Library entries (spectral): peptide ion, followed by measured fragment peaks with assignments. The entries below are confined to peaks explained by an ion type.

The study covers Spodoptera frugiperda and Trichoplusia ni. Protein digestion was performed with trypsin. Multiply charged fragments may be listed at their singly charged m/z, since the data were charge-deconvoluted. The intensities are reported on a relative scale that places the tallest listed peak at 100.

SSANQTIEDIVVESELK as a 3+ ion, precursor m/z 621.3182
x: 129.102, h: 5, id: y1-H2O
x: 147.112, h: 7, id: y1
x: 171.149, h: 4, id: int(VV-CO)
x: 175.072, h: 4, id: b2
x: 199.144, h: 4, id: int(VV)
x: 201.125, h: 6, id: int(DI-CO)
x: 229.118, h: 8, id: int(DI)
x: 245.076, h: 7, id: int(ED)
x: 260.197, h: 7, id: y2
x: 459.211, h: 8, id: int(TIED)
x: 476.275, h: 20, id: y4
x: 488.214, h: 16, id: b5
x: 571.248, h: 6, id: b6-H2O
x: 572.237, h: 14, id: b6-NH3
x: 589.263, h: 8, id: b6
x: 605.309, h: 35, id: y5
x: 684.345, h: 7, id: b7-H2O
x: 702.351, h: 5, id: b7
x: 704.382, h: 100, id: y6
x: 803.452, h: 67, id: y7
x: 928.398, h: 5, id: b9-H2O
x: 946.417, h: 27, id: b9
x: 1160.624, h: 7, id: y10
Estimated confidence: 0.99

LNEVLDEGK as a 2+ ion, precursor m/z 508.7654
x: 204.135, h: 24, id: y2
x: 211.108, h: 21, id: b2-NH3
x: 228.135, h: 38, id: b2
x: 315.167, h: 16, id: y3-H2O
x: 333.177, h: 29, id: y3
x: 357.177, h: 20, id: b3
x: 448.204, h: 38, id: y4
x: 561.289, h: 100, id: y5
x: 660.356, h: 56, id: y6
x: 789.401, h: 71, id: y7
x: 886.424, h: 21, id: y8-NH3
x: 903.452, h: 93, id: y8
Estimated confidence: 0.99

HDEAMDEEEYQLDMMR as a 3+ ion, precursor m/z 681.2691
x: 136.076, h: 96, id: immonium Y
x: 175.120, h: 29, id: y1
x: 245.078, h: 9, id: int(DE)
x: 253.094, h: 15, id: b2
x: 292.127, h: 8, id: int(YQ)
x: 306.160, h: 11, id: y2
x: 437.200, h: 49, id: y3
x: 453.173, h: 16, id: b4
x: 552.226, h: 69, id: y4
x: 584.214, h: 45, id: b5
x: 665.314, h: 100, id: y5
x: 699.238, h: 59, id: b6
x: 776.345, h: 24, id: y6-NH3
x: 793.367, h: 90, id: y6
x: 828.285, h: 58, id: b7
x: 956.436, h: 67, id: y7
x: 957.331, h: 50, id: b8
x: 1085.474, h: 31, id: y8
x: 1086.365, h: 69, id: b9
Estimated confidence: 0.99